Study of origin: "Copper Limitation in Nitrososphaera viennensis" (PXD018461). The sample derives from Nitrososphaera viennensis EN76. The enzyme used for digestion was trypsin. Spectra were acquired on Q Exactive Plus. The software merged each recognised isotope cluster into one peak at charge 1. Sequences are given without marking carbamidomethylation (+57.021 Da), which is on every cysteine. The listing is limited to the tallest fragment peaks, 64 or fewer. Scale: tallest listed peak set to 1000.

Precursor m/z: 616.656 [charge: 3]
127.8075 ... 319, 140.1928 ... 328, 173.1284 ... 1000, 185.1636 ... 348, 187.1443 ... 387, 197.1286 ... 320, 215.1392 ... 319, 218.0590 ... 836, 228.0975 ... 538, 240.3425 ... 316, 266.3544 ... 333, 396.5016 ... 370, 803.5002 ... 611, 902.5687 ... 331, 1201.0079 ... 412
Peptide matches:
* GCTLEEANAVLEGTKKK (prob. 60%)
Measured neutral mass: 1846.946 Da
Identified fragments:
b2	218.0590
y7	803.5002
y8	902.5687